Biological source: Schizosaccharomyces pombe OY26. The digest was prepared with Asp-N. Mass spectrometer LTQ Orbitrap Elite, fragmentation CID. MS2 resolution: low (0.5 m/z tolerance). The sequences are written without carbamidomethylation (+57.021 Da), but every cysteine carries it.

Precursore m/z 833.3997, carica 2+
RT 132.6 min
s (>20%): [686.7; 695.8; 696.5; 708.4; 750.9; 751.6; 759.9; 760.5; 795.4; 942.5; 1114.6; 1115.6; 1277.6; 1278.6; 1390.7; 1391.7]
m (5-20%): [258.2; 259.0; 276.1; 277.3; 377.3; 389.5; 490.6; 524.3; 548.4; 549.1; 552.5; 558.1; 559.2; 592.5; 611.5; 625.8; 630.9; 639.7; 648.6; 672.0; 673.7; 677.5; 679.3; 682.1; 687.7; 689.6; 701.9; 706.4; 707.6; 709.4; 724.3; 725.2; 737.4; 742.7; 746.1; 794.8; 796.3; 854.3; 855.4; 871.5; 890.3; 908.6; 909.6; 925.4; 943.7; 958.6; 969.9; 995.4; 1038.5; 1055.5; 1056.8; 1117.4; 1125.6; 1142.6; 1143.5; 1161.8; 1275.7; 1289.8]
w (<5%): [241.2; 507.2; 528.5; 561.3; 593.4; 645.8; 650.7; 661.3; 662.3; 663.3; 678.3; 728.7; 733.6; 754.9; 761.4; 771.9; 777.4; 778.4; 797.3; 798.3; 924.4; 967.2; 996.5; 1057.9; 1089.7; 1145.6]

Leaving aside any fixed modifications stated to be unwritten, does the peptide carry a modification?
The answer is no.

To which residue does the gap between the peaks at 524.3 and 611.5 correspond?
A difference of 87.2 is observed; it matches serine (S), residue mass 87.0.

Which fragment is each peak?
- 276.1: y2 +QE
- 552.5: y4 +YL
- 708.4: y5 +R
- 795.4: y6 +S
- 942.5: y7 +F
- 1055.5: y8 +L
- 1142.6: y9 +S
- 377.3: b3 +DNF
- 524.3: b4 +F
- 611.5: b5 +S
- 724.3: b6 +L
- 871.5: b7 +F
- 958.6: b8 +S
- 1114.6: b9 +R
- 1277.6: b10 +Y
- 1390.7: b11 +L
- 759.9: b12++ +Q
- 258.2: y2-H2O
- 777.4: y6-H2O
- 924.4: y7-H2O
- 925.4: y7-NH3
- 1038.5: y8-NH3
- 1125.6: y9-NH3
- 507.2: b4-NH3
- 706.4: b6-H2O
- 854.3: b7-NH3
- 707.6: b6-H2O iso1
- 709.4: y5 iso1
- 796.3: y6 iso1
- 855.4: b7-NH3 iso1
- 943.7: y7 iso1
- 1115.6: b9 iso1
- 1143.5: y9 iso1
- 1278.6: b10 iso1
- 1391.7: b11 iso1

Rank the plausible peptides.
DNFFSLFSRYLQE - 0.99

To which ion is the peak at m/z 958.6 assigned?
m/z 958.6 is identified as b8, representing the first 8 residues (DNFFSLFS), charge 1+.

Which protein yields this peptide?
Probable UTP--glucose-1-phosphate uridylyltransferase (fyu1, P78811), residues 58 to 70.

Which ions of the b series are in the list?
b3, b4, b5, b6, b7, b8, b9, b10, b11 and b12.

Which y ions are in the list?
y2, y4, y5, y6, y7, y8 and y9.